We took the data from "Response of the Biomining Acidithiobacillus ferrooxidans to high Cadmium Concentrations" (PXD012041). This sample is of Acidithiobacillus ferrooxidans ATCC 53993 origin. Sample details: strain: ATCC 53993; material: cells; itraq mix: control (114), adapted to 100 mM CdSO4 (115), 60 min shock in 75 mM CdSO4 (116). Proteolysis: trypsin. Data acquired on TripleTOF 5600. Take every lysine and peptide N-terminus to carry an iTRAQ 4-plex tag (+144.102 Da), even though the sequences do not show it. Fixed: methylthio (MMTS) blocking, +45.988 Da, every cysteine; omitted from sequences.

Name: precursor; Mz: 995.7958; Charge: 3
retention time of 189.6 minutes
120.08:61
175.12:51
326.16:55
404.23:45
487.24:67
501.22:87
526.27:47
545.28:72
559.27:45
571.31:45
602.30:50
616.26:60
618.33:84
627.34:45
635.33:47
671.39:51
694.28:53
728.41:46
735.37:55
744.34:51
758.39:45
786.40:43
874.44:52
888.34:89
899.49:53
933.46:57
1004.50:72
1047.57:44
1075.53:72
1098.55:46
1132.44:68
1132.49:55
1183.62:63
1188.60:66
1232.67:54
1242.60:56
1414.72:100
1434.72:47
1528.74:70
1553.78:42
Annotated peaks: y_1+ = 175.12 | y_8+ = 933.46 | y_9+ = 1004.50 | y_10+ = 1075.53 | y_11+ = 1188.60 | y_13+ = 1414.72 | y_14+ = 1528.74 | b_4+ = 545.28 | b_5+ = 694.28 | b_7+ = 888.34 | b_8++ = 501.22 | b_9+ = 1132.49 | b_10++ = 616.26
Ranked matches: {"LGDDCHGLMVLINPELAAWEGMVVGR": "very likely, 90%"}
Modified residues: only the fixed ones; Theoretical neutral mass: 2984.4502 Da; Mass error: -28.3 ppm; Bonds covered: 13 of 25; Protein: Peptide deformylase (def-1, B7J4I1); Location: 68-93; Residues the ladder does not order: L1-D4, H6-G7, P14-E15, W19-G25